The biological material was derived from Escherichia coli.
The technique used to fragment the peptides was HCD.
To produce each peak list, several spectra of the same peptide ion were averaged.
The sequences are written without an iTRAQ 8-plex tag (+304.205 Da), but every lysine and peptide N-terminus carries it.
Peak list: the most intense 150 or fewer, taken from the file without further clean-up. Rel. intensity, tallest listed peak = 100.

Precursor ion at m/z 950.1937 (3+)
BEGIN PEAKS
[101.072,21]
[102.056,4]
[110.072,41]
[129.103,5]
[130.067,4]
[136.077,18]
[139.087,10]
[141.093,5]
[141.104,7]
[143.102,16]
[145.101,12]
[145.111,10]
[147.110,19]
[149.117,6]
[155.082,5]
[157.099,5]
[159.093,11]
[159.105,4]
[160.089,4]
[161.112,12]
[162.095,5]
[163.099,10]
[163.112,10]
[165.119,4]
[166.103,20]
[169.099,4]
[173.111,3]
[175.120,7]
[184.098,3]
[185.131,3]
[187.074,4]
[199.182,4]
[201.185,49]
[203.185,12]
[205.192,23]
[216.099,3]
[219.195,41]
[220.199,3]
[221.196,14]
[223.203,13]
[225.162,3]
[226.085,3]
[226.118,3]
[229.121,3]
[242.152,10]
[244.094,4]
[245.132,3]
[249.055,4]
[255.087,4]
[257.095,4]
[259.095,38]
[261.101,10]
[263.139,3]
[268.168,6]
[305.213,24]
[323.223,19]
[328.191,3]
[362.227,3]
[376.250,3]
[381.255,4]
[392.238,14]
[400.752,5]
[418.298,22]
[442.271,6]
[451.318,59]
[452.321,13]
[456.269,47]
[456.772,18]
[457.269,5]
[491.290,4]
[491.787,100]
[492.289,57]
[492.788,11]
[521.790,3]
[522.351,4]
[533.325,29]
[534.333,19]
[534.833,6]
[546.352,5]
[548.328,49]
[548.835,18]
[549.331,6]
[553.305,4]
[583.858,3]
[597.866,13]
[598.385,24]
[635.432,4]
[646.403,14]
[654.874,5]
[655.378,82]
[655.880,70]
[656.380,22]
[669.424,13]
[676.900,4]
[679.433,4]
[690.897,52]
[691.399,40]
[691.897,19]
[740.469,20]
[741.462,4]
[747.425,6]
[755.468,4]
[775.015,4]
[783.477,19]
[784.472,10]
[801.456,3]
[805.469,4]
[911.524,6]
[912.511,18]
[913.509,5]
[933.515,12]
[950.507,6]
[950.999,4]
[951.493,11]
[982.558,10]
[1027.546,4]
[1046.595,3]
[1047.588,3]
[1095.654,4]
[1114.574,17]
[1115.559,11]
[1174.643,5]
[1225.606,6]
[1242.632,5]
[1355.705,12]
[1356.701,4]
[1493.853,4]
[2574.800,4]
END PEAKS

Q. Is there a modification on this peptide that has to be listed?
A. Modifications to report: none.

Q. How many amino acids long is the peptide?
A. A total of 21 residues.

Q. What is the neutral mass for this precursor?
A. The expression (m/z − 1.00728) × 3 evaluates to 2847.559 Da.

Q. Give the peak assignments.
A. immonium Q at 101.07, immonium H at 110.07, int. AI at 185.13, int. DA at 187.07, int. QS at 216.10, int. DL at 229.12, int. IQ at 242.15, int. GDA at 244.09, tag ion at 305.21, int. IVD at 328.19, y4-NH3++ at 362.23, b4++ at 392.24, b1 at 418.30, int. IIQS at 442.27, y1 at 451.32, y1 13C at 452.32, b5++ at 456.27, b5++ 13C at 456.77, b5++ 13C2 at 457.27, b6++ at 491.79, b6++ 13C at 492.29, b6++ 13C2 at 492.79, b2 at 533.33, b2 13C at 534.33, b7++ at 548.33, b7++ 13C at 548.84, b7++ 13C2 at 549.33, b8++ at 597.87, y2 at 598.39, b3 at 646.40, b9++ at 655.38, b9++ 13C at 655.88, b9++ 13C2 at 656.38, y3 at 669.42, b10++ at 690.90, b10++ 13C at 691.40, b10++ 13C2 at 691.90, y4 at 740.47, y4 13C at 741.46, b11++ at 747.43, a4 at 755.47, b4 at 783.48, b4 13C at 784.47, b5 at 911.52, y6 at 912.51, y6 13C at 913.51, b6 at 982.56, y7 at 1027.55, b7 at 1095.65, y8 at 1114.57, y8 13C at 1115.56, y9-NH3 at 1225.61, y9 at 1242.63, y10 at 1355.71, y10 13C at 1356.70, b11 at 1493.85

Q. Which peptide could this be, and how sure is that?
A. LDLHQAIVDAIIQSDGDAAFK
Estimated probability: 99%

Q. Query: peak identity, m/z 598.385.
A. The peak at m/z 598.385 is y2: the last 2 residues (FK), charge 1+.